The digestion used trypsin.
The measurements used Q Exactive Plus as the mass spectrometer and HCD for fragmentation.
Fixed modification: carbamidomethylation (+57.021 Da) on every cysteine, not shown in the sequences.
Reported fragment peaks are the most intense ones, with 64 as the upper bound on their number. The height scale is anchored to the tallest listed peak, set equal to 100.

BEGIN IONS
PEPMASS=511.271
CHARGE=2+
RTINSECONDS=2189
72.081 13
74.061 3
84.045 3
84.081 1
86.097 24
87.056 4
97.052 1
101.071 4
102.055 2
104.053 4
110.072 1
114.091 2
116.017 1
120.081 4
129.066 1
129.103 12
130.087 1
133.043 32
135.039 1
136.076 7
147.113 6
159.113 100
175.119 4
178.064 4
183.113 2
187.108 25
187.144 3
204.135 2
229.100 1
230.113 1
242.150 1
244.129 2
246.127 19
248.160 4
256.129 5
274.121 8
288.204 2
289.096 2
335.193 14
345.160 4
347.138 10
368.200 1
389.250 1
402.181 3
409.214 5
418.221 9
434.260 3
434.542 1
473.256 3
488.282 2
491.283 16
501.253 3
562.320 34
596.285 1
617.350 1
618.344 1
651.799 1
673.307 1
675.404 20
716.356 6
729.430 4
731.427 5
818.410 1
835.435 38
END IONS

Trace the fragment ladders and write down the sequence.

The precursor m/z of 511.271 at charge 2+ translates to a neutral mass of 1020.527 Da.

With water plus a proton (19.018) as the starting point, the y ladder from the C-terminus reads:
y1 147.113: +128.095 = K
y2 248.160: +101.047 = T
y3 335.193: +87.033 = S
y4 434.260: +99.067 = V
y5 491.283: +57.023 = G
y6 562.320: +71.037 = A
y7 675.404: +113.084 = L/I
y8 835.435: +160.031 = C(+57.02)
Difference between MH+ and the last y ion: 186.10 = possibly S + V

b series from the N-terminal end, starting value H+ (1.007):
b2 187.108: +186.101 = possibly S + V
b3 347.138: +160.030 = C(+57.02)

Together the steps give (186.101 Da)CLAGVSTK, with each open stretch written as its mass. Leu and Ile weigh the same, so both are written L.

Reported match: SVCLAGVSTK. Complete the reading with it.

The gap of 186.101 is SV, calculated 186.100.
Peptide mass: 1020.527 Da (calculated).

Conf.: almost certain
Interpreted peaks: 72.081 = Imm-V, 74.061 = Imm-T, 84.081 = Imm-K-NH3, 86.097 = Imm-L/I, 101.071 = int(AG-CO), 129.066 = int(AG), 129.103 = y1-H2O, 130.087 = y1-NH3, 133.043 = Imm-C(cam), 147.113 = y1, 159.113 = a2, 187.108 = b2, 242.150 = int(LAG), 244.129 = int(GVS), 246.127 = int(CL-CO), 248.160 = y2, 274.121 = int(CL), 335.193 = y3, 345.160 = int(CLA), 347.138 = b3, 402.181 = int(CLAG), 409.214 = y8-H2O^2+, 418.221 = y8^2+, 434.260 = y4, 491.283 = y5, 562.320 = y6, 675.404 = y7, 818.410 = y8-NH3, 835.435 = y8